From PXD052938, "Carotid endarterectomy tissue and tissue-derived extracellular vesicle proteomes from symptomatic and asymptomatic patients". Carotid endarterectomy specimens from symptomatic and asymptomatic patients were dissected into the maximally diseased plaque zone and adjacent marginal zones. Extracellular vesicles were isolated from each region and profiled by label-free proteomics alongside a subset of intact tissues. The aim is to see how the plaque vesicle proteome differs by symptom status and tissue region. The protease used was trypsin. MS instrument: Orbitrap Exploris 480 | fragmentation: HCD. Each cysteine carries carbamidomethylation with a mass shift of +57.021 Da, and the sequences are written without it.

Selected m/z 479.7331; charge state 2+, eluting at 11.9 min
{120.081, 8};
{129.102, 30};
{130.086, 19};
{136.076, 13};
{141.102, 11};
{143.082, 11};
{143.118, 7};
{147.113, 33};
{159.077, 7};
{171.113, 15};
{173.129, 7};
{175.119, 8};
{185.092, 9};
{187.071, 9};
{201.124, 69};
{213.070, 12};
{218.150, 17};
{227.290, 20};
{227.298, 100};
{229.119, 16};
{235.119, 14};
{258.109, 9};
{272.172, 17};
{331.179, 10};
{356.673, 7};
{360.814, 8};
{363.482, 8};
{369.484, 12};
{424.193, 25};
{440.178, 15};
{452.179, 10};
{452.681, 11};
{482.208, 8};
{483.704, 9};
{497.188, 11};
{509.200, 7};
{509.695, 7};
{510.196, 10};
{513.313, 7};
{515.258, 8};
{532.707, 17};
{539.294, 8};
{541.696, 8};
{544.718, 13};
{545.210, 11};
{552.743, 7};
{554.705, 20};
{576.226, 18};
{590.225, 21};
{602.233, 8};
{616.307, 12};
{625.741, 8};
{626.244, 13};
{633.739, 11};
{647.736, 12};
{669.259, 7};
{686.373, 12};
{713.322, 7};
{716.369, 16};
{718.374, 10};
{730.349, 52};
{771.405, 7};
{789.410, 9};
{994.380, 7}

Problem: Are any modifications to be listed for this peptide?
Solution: Nope.

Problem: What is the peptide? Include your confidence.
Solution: DLNTNEPR, high, 99%

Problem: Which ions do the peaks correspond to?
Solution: 175.119 (y1) | 272.172 (y2) | 515.258 (y4) | 616.307 (y5) | 730.349 (y6) | 229.119 (b2) | 713.322 (y6-NH3) | 356.673 (y6-H2O^2) | 201.124 (a2)